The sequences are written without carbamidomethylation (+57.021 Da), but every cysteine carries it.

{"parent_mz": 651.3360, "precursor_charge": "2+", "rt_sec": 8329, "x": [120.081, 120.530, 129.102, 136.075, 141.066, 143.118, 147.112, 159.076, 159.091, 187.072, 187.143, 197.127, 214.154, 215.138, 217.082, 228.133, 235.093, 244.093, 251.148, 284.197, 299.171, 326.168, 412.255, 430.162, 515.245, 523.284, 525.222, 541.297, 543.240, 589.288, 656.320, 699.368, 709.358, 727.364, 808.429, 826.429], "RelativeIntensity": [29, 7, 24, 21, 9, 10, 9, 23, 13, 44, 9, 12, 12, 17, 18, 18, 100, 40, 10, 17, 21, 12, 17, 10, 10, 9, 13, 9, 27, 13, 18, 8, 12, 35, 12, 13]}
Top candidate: DAGEGLLAVQITD (99%)
Elemental formula: C55H92N14O22; Specificity: one end was not made by the enzyme; Stretches of unproven order: D1-A2, E4-G5, Q10-I11, T12-D13
Explained peaks: 235.093 -> y2, 187.072 -> b2, 244.093 -> b3, 430.162 -> b5, 543.240 -> b6, 656.320 -> b7, 727.364 -> b8, 826.429 -> b9, 217.082 -> y2-H2O, 709.358 -> b8-H2O, 808.429 -> b9-H2O, 159.076 -> a2, 515.245 -> a6, 699.368 -> a8, 187.143 -> internal-IT-CO, 197.127 -> internal-IT-H2O, 215.138 -> internal-IT, 228.133 -> internal-VQ, 284.197 -> internal-GLL, 299.171 -> internal-AVQ, 412.255 -> internal-LAVQ

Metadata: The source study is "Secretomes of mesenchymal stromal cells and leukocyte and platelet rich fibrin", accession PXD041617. Species sampled: Homo sapiens. The sample: material: L-PRF conditioned medium; extract: conditioned medium, 3 kDa ultrafiltration. Proteolysis was carried out with trypsin. Note that the data were acquired on LTQ Orbitrap Elite with HCD fragmentation.